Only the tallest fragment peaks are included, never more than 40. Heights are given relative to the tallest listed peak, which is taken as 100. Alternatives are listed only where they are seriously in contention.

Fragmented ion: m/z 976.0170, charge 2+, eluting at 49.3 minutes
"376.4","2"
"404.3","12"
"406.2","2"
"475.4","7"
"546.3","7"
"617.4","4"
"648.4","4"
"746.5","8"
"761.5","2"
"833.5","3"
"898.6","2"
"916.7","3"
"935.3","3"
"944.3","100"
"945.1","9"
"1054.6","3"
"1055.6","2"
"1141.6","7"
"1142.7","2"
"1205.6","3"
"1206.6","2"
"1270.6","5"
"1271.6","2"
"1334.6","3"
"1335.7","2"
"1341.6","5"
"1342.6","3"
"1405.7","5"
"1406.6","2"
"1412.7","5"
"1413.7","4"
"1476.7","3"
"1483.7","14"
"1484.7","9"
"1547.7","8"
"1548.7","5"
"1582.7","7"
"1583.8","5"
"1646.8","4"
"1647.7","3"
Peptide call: [+304.2054]-VAAAESM[+15.9949]PLLLEC[+57.0215]AR (0.99)
Precursor error: -1.4 ppm | Explained intensity: 30% | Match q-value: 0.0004 | Source protein: Importin 5 (Ipo5, A0ABK0LAL4) | Location: 866-880
Peak identities:
* 404.3 = b1
* 746.5 = b5
* 1547.7 = y14
* 475.4 = b2
* 546.3 = b3
* 1548.7 = y14 iso1
* 1405.7 = y12
* 617.4 = b4
* 648.4 = y5
* 1205.6 = y10
* 833.5 = b6
* 1476.7 = y13
* 1334.6 = y11
* 1206.6 = y10 iso1
* 376.4 = a1
* 1406.6 = y12 iso1
* 761.5 = y6
* 406.2 = y3
* 1335.7 = y11 iso1

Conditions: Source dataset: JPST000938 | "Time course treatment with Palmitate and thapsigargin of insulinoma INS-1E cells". Sample: Rattus rattus. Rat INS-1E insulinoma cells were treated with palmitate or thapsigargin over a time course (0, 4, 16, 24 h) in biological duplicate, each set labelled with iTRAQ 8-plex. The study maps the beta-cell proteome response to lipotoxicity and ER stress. Experimental condition: material: INS-1E insulinoma cells; strain: INS-1E. Proteins were digested with trypsin. Precursors were fragmented using CID; instrument: LTQ Orbitrap Velos. Fragments were measured at unit resolution, so match them within 0.5 m/z.